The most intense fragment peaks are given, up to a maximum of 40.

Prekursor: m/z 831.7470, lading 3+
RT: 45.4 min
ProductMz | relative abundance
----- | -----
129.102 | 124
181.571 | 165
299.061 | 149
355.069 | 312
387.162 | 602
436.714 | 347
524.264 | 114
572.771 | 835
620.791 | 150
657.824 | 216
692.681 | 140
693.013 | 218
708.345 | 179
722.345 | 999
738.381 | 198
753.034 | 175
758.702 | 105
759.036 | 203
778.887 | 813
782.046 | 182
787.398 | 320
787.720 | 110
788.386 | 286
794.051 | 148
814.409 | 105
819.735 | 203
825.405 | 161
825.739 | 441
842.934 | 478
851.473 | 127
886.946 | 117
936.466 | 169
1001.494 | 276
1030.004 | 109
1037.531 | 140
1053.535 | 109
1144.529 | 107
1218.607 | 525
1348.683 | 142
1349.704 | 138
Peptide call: RDDTRIN(deam)SANGLEIKSTEGQSSL picked at isotope +1 (25%) or RDDTRINSAN(deam)GLEIKSTEGQSSL picked at isotope +1 (15%)
Observed mass: 2492.219 Da (M+1 peak)
Ion assignments (first sequence):
y9 936.466
y13 1348.683
y20++ 1053.535
b3 387.162
b7++ 436.714
b10 1144.529
b10++ 572.771
b12++ 657.824
b13++ 722.345
b14++ 778.887
b15++ 842.934
b18++ 1001.494
b19++ 1030.004
p-H2O+++ 825.405
p-NH3+++ 825.739

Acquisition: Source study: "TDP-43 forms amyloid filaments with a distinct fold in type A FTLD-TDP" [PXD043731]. Sample source (organism): Homo sapiens. Proteolysis: chymotrypsin. Which instrument and fragmentation? Orbitrap Eclipse and HCD.